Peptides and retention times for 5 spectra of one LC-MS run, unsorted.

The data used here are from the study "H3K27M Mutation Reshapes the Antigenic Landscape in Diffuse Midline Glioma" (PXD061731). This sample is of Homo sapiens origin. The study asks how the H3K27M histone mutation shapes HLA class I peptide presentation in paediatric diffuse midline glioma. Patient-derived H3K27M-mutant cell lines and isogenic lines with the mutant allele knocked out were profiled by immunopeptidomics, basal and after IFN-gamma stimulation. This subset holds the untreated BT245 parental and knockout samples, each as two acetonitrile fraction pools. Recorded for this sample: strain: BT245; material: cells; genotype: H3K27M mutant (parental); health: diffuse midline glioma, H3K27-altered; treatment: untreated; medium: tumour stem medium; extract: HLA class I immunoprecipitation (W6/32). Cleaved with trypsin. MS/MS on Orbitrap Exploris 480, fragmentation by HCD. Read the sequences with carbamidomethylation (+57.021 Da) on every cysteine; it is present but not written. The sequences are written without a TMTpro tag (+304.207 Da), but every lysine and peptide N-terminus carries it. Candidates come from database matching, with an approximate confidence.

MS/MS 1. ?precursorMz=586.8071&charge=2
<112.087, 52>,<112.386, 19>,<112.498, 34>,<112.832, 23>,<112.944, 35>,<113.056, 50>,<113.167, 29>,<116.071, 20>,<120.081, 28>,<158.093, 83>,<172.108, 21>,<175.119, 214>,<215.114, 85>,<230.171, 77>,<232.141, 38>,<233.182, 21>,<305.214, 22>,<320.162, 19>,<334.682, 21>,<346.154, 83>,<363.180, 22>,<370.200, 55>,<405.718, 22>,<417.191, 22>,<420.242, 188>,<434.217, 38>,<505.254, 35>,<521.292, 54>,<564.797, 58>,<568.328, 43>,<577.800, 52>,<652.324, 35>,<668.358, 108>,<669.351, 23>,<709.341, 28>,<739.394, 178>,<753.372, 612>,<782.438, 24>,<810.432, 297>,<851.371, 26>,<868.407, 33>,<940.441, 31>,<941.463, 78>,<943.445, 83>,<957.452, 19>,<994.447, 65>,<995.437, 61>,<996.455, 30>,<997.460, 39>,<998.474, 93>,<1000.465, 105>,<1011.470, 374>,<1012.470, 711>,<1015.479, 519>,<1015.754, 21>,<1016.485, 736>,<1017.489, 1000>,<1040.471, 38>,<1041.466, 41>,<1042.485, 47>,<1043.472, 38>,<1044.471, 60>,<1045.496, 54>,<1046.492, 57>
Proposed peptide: DTFAAMGR
Estimated confidence: 0.99
Could also be: -
Peak labels: 175.119: y1 | 232.141: y2 | 363.180: y3 | 434.217: y4 | 505.254: y5 | 652.324: y6 | 753.372: y7 | 420.242: b1 | 521.292: b2 | 668.358: b3 | 739.394: b4 | 810.432: b5 | 158.093: y1-NH3 | 215.114: y2-NH3 | 346.154: y3-NH3 | 417.191: y4-NH3 | 782.438: a5 | 577.800: precursor-H2O++ | 320.162: internal TFA | 112.087: R-NH3 immonium | 120.081: F immonium | 305.214: intact tag | 669.351: b3 isotope
RT (min): 49.0

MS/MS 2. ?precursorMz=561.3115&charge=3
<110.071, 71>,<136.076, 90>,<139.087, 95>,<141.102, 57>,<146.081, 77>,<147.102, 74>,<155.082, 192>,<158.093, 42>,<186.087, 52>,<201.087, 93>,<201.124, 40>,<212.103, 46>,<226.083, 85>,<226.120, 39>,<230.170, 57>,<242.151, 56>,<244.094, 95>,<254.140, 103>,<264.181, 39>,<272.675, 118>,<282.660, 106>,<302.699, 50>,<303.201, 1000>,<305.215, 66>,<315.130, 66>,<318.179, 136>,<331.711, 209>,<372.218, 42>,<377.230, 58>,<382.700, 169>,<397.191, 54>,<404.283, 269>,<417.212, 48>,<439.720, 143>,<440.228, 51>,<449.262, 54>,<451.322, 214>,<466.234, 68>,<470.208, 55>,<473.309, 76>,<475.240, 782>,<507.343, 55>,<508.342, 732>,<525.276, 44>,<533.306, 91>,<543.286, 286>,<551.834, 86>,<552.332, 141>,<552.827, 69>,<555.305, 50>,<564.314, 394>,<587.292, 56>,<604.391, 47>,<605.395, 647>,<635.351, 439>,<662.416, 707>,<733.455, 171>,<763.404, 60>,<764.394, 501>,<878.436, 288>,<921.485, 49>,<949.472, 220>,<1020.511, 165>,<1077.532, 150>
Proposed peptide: VCAENAAGPGK
Estimated confidence: 0.99
Could also be: -
Peak labels: 451.322: y1 | 508.342: y2 | 605.395: y3 | 303.201: y3++ | 662.416: y4 | 331.711: y4++ | 733.455: y5 | 404.283: b1 | 564.314: b2 | 635.351: b3 | 764.394: b4 | 878.436: b5 | 949.472: b6 | 1020.511: b7 | 1077.532: b8 | 921.485: a6 | 555.305: precursor-H2O+++ | 155.082: internal GP | 158.093: internal NA-CO | 186.087: internal NA | 201.087: internal AE | 212.103: internal GPG | 226.083: internal EN-H2O | 226.120: internal AGP | 244.094: internal EN | 315.130: internal AEN | 305.215: intact tag
RT (min): 40.6

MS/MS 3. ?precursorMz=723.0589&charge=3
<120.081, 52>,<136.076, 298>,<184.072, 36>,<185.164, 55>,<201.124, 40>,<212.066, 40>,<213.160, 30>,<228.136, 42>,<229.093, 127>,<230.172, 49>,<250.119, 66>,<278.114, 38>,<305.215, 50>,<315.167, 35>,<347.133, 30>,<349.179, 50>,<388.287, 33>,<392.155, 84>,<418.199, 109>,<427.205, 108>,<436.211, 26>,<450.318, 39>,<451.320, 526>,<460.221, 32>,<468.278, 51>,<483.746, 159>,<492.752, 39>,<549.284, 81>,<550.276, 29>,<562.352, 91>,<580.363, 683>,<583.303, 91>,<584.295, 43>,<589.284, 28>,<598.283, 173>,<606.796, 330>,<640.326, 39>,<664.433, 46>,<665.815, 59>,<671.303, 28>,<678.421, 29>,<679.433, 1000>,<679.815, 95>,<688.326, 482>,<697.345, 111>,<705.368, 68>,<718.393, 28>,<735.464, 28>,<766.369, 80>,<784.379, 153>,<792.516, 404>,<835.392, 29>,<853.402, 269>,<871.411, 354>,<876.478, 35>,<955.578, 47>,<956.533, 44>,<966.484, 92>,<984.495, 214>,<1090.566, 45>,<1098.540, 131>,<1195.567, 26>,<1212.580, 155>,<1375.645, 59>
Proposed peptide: YDGGSSINNYIVEK
Estimated confidence: 0.99
Could also be: -
Peak labels: 451.320: y1 | 580.363: y2 | 679.433: y3 | 792.516: y4 | 955.578: y5 | 468.278: b1 | 583.303: b2 | 640.326: b3 | 697.345: b4 | 784.379: b5 | 871.411: b6 | 984.495: b7 | 1098.540: b8 | 1212.580: b9 | 1375.645: b10 | 562.352: y2-H2O | 766.369: b5-H2O | 853.402: b6-H2O | 966.484: b7-H2O | 185.164: internal IV-CO | 201.124: internal SI | 213.160: internal IV | 228.136: internal IN | 229.093: internal NN | 250.119: internal NY-CO | 278.114: internal NY | 315.167: internal SIN | 392.155: internal NNY | 136.076: Y immonium | 305.215: intact tag
RT (min): 66.4

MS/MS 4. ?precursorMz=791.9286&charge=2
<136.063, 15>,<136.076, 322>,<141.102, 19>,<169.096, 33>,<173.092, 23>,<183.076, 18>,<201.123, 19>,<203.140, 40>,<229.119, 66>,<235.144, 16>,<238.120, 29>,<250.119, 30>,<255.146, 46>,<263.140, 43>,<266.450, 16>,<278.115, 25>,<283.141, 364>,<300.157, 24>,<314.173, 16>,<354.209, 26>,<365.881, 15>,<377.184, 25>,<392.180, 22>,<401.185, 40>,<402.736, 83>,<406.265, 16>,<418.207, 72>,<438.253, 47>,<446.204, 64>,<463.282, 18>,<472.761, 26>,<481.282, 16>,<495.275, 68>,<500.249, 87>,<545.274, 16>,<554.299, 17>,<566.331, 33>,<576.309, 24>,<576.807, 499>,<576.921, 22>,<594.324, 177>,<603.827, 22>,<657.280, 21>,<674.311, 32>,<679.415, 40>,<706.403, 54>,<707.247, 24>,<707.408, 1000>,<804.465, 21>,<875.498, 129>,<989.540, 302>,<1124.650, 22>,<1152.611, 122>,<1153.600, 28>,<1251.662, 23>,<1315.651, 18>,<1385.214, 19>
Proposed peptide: TGMLPANYVEAI
Estimated confidence: 0.99
Could also be: -
Peak labels: 203.140: y2 | 406.265: b1 | 463.282: b2 | 594.324: b3 | 707.408: b4 | 804.465: b5 | 875.498: b6 | 989.540: b7 | 1152.611: b8 | 1251.662: b9 | 314.173: y3-H2O | 576.309: b3-H2O | 566.331: a3 | 679.415: a4 | 141.102: internal PA-CO | 169.096: internal PA | 201.123: internal VE-CO | 229.119: internal VE | 235.144: internal YV-CO | 250.119: internal NY-CO | 263.140: internal YV | 278.115: internal NY | 283.141: internal PAN | 300.157: internal VEA | 377.184: internal NYV | 392.180: internal YVE | 446.204: internal PANY | 545.274: internal PANYV | 674.311: internal PANYVE | 136.076: Y immonium | 1153.600: b8 isotope
RT (min): 90.5

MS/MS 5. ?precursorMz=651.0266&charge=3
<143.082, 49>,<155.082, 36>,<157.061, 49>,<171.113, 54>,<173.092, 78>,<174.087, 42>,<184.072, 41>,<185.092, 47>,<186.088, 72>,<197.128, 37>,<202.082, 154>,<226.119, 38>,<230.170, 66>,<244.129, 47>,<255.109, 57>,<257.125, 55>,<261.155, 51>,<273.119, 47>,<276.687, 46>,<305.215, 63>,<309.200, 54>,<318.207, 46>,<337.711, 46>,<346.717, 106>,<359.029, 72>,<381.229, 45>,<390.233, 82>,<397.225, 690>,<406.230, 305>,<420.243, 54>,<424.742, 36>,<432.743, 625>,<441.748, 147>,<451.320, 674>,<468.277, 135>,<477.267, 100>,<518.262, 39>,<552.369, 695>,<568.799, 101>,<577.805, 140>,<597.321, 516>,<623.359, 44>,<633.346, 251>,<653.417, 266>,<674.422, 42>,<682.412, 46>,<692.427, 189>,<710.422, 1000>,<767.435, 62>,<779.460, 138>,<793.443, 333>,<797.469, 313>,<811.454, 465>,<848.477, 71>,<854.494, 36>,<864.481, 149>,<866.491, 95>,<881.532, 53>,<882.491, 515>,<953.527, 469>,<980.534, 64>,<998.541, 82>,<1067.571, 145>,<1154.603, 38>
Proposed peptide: YEITAANSSGTTK
Estimated confidence: 0.99
Could also be: -
Peak labels: 451.320: y1 | 552.369: y2 | 276.687: y2++ | 653.417: y3 | 797.469: y5 | 998.541: y7 | 468.277: b1 | 597.321: b2 | 811.454: b4 | 882.491: b5 | 953.527: b6 | 1067.571: b7 | 1154.603: b8 | 318.207: y3-H2O++ | 692.427: y4-H2O | 346.717: y4-H2O++ | 779.460: y5-H2O | 390.233: y5-H2O++ | 866.491: y6-H2O | 980.534: y7-H2O | 793.443: b4-H2O | 864.481: b5-H2O | 682.412: a3 | 854.494: a5 | 143.082: internal AA | 155.082: internal TA-H2O | 173.092: internal TA | 174.087: internal NS-CO | 184.072: internal NS-H2O | 186.088: internal AN | 202.082: internal NS | 226.119: internal TAA-H2O | 244.129: internal TAA | 255.109: internal ANS-H2O | 257.125: internal AAN | 273.119: internal ANS | 305.215: intact tag
RT (min): 49.1